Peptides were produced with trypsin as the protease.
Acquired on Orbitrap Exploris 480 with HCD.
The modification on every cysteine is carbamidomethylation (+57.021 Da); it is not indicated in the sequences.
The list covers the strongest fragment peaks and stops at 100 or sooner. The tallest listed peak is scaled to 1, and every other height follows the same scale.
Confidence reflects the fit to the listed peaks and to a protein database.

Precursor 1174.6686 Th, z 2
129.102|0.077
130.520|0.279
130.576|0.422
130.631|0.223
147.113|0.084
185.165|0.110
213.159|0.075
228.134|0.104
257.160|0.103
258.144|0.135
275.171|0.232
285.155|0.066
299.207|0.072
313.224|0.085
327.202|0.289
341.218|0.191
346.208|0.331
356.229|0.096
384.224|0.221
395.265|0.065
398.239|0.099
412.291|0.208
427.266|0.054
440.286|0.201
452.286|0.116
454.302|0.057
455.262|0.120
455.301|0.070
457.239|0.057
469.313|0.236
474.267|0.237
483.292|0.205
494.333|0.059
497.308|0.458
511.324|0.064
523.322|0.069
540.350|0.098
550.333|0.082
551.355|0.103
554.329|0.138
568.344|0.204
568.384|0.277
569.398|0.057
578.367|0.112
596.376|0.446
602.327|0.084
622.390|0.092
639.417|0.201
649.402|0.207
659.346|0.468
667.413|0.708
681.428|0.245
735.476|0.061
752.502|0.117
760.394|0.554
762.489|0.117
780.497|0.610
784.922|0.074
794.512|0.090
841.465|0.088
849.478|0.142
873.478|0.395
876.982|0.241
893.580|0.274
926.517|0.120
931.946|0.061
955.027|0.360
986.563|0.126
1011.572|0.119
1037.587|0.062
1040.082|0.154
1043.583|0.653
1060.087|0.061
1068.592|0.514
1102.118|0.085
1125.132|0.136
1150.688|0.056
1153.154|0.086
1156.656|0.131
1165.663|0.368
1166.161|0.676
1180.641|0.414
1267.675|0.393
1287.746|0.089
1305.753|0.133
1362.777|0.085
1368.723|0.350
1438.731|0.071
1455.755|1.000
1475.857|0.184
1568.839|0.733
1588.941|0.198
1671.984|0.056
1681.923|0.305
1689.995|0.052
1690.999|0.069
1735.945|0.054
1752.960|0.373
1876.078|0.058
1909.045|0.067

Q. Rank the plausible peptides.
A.
1. VLGGLGVAIISTSHGLLTGQQAQK, 99%

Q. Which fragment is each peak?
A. 1455.755 y14, 1568.839 y15, 667.413 b8, 1166.161 precursor-17^2, 1043.583 y10, 780.497 b9, 760.394 y7, 1068.592 y22^2, 659.346 y6, 497.308 b6, 596.376 b7, 1180.641 y11, 873.478 y8, 1267.675 y12, 1752.960 y17, 1165.663 precursor-18^2, 955.027 y19^2, 1368.723 y13, 346.208 y3, 1681.923 y16, 327.202 b4, 568.384 a7, 893.580 b10, 876.982 y17^2, 474.267 y4, 469.313 a6, 275.171 y2, 412.291 a5, 649.402 b8-18, 639.417 a8, 440.286 b5, 1588.941 b17, 341.218 int LGGL, 1475.857 b16, 1040.082 y21^2, 1125.132 y23^2, 258.144 y2-17, 1305.753 b14, 986.563 y9, 926.517 y18^2, 1011.572 y20^2, 752.502 a9, 762.489 b9-18, 578.367 b7-18, 185.165 a2, 228.134 int LGG, 257.160 y2-18, 1287.746 b14-18, 841.465 y16^2, 1362.777 b15, 147.113 y1, 602.327 y5, 129.102 y1-18, 213.159 b2, 784.922 y15^2, 299.207 a4, 1438.731 y14-17, 1690.999 b18+i, 1909.045 y19, 285.155 int GGLG, 1037.587 b22^2, 1060.087 y22-17^2, 457.239 y4-17, 1671.984 b18-18, 1150.688 b13-18, 1735.945 y17-17, 1689.995 b18

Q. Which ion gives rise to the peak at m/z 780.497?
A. m/z 780.497 is b9: the first 9 residues (VLGGLGVAI), charge 1+.

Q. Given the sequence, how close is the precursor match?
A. By calculation the m/z is 1174.6684, which means an error of +0.1 ppm.

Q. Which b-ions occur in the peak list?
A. b2, b4, b5, b6, b7, b8, b9, b10, b14, b15, b16, b17, b18 and b22.

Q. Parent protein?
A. Small ribosomal subunit protein uS8 (rpsH, A0A2A2UIA6, Streptomyces albidoflavus), residues 97 to 120.